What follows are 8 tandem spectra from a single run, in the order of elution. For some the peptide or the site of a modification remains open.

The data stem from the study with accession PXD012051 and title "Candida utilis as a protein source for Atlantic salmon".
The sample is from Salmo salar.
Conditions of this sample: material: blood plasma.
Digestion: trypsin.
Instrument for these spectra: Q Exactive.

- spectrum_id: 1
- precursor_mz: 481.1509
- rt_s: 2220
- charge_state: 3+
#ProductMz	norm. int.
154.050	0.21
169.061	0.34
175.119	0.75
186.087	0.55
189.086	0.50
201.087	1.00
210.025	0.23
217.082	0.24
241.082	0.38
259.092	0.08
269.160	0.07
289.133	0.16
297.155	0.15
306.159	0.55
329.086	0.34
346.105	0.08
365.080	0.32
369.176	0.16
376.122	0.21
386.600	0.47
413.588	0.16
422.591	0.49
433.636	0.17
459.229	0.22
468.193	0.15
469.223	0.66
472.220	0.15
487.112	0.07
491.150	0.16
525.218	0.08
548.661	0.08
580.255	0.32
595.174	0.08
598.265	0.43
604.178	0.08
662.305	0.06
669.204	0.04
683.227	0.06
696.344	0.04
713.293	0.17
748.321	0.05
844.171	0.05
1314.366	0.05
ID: SEEDDDDEYMR with a calcium ion in place of two protons (+37.947 Da); the site is not settled, very likely, 90%
Ions assigned:
175.119: y1
189.086: a2
217.082: b2
241.082: internal-EE-H2O
259.092: internal-EE
289.133: y2-NH3
306.159: y2
433.636: y6++
469.223: y3
491.150: y7++
548.661: y8++
580.255: y4-H2O
598.265: y4
604.178: y9-H2O++
713.293: y5
844.171: b7

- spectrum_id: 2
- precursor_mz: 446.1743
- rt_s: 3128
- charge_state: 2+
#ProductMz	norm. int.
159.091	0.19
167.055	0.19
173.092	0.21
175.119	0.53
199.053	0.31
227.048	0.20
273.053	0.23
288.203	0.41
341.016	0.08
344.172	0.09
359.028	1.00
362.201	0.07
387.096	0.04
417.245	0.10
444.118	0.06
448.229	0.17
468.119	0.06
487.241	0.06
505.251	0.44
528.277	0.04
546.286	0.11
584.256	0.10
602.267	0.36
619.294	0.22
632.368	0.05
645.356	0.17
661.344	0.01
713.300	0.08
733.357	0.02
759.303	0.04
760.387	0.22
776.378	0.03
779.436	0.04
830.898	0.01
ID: C(+39.99)ENGSWR, likely, 65%; or anything else, long shot, 35%
Ions assigned:
159.091: imm W
175.119: y1
273.053: b2
344.172: y2-NH3
387.096: b3
444.118: b4
448.229: y3
487.241: y4-H2O
505.251: y4
602.267: y5-NH3
619.294: y5

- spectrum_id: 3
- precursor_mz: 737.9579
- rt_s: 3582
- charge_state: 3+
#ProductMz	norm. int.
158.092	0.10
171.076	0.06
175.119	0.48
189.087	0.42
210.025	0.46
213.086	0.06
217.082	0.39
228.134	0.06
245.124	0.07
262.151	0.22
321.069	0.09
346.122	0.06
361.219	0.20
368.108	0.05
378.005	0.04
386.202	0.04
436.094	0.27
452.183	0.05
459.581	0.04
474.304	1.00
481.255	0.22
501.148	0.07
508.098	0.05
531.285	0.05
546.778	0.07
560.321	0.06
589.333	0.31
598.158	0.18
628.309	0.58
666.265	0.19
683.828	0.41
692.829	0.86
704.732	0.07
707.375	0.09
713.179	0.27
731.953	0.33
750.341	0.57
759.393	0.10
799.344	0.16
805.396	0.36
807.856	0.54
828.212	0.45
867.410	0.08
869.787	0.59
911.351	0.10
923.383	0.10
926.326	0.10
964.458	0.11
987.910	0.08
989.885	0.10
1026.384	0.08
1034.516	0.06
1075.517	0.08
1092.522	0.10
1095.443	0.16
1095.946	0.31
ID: SEEDDDDEYMRSEDIVSR and a sodium ion in place of a proton (+21.982 Da), position not fixed by the fragments, very likely, 90%
Ions assigned:
158.092: y1-NH3
175.119: y1
189.087: a2
217.082: b2
245.124: y2-NH3
262.151: y2
346.122: b3
361.219: y3
474.304: y4
481.255: y8++
546.778: y9++
589.333: y5
598.158: b5
628.309: y10++
683.828: y11-H2O++
692.829: y11++
713.179: b6
731.953: parent-H2O+++
750.341: y12++
799.344: y13-NH3++
805.396: y7
807.856: y13++
828.212: b7
869.787: b14++
926.326: b15++
989.885: y16-NH3++
1075.517: y9-NH3

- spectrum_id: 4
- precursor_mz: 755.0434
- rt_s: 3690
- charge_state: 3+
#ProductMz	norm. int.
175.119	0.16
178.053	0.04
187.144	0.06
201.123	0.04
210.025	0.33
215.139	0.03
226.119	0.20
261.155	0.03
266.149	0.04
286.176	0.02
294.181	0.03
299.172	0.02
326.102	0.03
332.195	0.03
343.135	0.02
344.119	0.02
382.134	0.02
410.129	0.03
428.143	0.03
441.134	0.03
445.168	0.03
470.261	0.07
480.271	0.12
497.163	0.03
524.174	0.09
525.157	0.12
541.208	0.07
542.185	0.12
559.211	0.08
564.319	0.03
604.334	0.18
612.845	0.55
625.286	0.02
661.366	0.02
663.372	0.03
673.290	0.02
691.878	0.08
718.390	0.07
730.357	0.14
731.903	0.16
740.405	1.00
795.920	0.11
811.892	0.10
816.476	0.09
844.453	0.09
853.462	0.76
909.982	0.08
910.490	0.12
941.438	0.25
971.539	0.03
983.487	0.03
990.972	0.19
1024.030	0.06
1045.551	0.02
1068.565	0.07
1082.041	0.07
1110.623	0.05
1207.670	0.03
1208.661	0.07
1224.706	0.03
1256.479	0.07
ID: TN(+0.98)GGNNPQPGTPPAPSSPFLRR, very likely, 90%
Precursor error: -2.5 ppm; From protein: Coagulation factor VIIi (f7i, A0ABM3D8P3)
Ions assigned:
175.119: y1
226.119: internal-PQ
266.149: internal-PPA
343.135: internal-GGNN
344.119: internal-N(+0.98)GGN
428.143: b5-NH3
445.168: b5
480.271: y8++
542.185: b6-NH3
559.211: b6
564.319: y10++
604.334: y11-NH3++
612.845: y11++
663.372: y12++
691.878: y13++
740.405: y14++
795.920: y15-NH3++
844.453: y16-NH3++
909.982: y17++
910.490: y17++ iso1
1024.030: y20++

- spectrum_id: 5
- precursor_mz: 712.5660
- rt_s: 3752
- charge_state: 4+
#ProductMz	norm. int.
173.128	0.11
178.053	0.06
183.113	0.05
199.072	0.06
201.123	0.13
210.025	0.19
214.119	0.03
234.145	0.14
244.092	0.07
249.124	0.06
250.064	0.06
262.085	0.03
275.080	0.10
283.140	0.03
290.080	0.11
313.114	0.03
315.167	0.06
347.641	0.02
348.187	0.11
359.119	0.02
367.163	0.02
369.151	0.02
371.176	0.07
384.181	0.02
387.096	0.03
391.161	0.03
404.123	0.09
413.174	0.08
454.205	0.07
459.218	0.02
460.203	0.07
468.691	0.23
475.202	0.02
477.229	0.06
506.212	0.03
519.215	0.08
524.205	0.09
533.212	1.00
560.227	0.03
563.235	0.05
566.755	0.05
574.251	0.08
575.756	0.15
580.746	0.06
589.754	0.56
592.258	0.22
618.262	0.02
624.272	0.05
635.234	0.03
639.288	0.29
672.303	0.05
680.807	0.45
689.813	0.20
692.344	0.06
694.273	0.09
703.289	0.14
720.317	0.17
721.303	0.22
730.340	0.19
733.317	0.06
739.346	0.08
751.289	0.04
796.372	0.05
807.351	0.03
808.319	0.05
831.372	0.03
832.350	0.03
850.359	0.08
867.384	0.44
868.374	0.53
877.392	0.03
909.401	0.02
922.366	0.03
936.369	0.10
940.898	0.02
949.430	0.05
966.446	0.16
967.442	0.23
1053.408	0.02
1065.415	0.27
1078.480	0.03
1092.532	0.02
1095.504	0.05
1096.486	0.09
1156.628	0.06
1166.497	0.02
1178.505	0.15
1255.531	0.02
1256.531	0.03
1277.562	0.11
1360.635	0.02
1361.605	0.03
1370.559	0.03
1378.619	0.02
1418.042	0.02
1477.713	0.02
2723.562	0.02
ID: GSHSHGMGGQEIVTVNC(+57.02)EVFEN(+0.98)ENSK, near certain, 99%
Precursor error: +4.0 ppm; From protein: Fetuin B (fetub, A0A1S3KK24)
Ions assigned:
173.128: internal-VT-CO
183.113: internal-VT-H2O
201.123: internal-VT
214.119: internal-VN
234.145: y2
244.092: internal-EN
262.085: internal-C(+57.02)E-CO
275.080: internal-NC(+57.02)
290.080: internal-C(+57.02)E
315.167: internal-TVN
347.641: b7++
348.187: y3
359.119: internal-N(+0.98)EN
369.151: b4
404.123: internal-NC(+57.02)E
459.218: y4-H2O
460.203: b14+++
468.691: b10++
477.229: y4
506.212: b5
524.205: b11-H2O++
533.212: b11++
563.235: b6
574.251: y5-H2O
580.746: b12-H2O++
589.754: b12++
592.258: y5
639.288: b13++
680.807: b14-H2O++
689.813: b14++
694.273: b7
703.289: y6-H2O
721.303: y6
730.340: b15-H2O++
739.346: b15++
751.289: b8
796.372: b16++
808.319: b9
850.359: y7-H2O
867.384: b17-H2O++
868.374: y7
936.369: b10
940.898: b18++
949.430: y8-H2O
967.442: y8
1065.415: b11
1078.480: y9-H2O
1096.486: y9
1178.505: b12
1256.531: y10
1277.562: b13
1361.605: b14-NH3
1370.559: y11
1378.619: b14
1477.713: b15

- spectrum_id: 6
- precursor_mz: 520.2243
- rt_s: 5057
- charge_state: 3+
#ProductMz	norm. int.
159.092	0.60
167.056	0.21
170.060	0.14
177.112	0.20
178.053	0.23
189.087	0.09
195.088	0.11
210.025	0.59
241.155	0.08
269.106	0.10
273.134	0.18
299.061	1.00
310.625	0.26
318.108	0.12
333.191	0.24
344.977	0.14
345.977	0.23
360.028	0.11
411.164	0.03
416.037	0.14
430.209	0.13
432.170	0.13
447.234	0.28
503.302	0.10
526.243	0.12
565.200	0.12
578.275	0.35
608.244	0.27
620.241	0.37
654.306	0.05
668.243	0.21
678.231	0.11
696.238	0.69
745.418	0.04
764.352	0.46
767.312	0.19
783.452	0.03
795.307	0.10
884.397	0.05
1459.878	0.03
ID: HGTDD(-18.01)GMVWMNWK, toss-up, 50%; or HGTD(-18.01)DGMVWMNWK, long shot, 30%; or HGT(-18.01)DDGMVWMNWK, long shot, 10%
Ions assigned, assuming the first:
159.092: imm W
195.088: b2
333.191: y2
411.164: b4
430.209: y3-NH3
432.170: internal-WMN
447.234: y3
526.243: y8++
565.200: b6
578.275: y4
668.243: a7
678.231: b7-H2O
696.238: b7
764.352: y5
767.312: a8
795.307: b8

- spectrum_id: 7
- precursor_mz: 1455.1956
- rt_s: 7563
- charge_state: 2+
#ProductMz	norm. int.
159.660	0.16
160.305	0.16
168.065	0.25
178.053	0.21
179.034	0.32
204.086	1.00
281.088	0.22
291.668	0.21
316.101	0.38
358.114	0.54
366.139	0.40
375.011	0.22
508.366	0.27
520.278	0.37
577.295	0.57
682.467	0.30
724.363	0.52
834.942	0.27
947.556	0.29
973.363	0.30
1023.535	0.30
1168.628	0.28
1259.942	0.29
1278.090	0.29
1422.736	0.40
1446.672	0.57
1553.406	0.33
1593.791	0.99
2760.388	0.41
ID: QLNPTETGEMVDGDRLEWLFGPFEK as its M+1 isotope, toss-up, 60%; or anything else, toss-up, 40%
Ions assigned:
520.278: y4
577.295: y5
724.363: y6
1023.535: y8
1593.791: y13

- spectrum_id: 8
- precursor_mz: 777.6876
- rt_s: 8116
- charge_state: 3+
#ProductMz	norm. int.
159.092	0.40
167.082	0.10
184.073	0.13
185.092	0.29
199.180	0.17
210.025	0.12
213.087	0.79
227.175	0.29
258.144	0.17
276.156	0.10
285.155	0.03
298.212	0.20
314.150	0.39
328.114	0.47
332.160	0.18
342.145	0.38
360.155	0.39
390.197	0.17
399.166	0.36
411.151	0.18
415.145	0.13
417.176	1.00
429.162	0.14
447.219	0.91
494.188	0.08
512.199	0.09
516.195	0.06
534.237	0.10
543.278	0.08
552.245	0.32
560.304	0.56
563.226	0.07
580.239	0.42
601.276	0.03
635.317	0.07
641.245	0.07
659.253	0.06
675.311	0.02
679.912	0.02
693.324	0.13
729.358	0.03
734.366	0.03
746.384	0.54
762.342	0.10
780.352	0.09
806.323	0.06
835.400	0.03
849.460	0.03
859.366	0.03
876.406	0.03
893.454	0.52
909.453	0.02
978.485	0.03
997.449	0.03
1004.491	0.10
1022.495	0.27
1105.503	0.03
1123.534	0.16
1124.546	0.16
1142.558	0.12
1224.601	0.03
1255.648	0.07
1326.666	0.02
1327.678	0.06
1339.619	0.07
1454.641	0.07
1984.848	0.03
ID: (+26.02)-EGFGYLSPDDTTEFWLGNEK, very likely, 90%
Precursor error: +1.3 ppm
Ions assigned:
159.092: imm W
185.092: a2
213.087: b2
258.144: y2-H2O
276.156: y2
285.155: internal-LGN
328.114: internal-PDD
332.160: a3
342.145: b3-H2O
360.155: b3
390.197: y3
399.166: b4-H2O
415.145: internal-SPDD
417.176: b4
429.162: internal-PDDT
447.219: y4
543.278: y5-NH3
552.245: a5
560.304: y5
580.239: b5
659.253: internal-PDDTTE
675.311: b6-H2O
693.324: b6
729.358: y6-NH3
746.384: y6
762.342: b7-H2O
780.352: b7
876.406: y15++
893.454: y7
1004.491: y8-H2O
1022.495: y8
1123.534: y9
1124.546: y9 iso1
1339.619: y11
1454.641: y12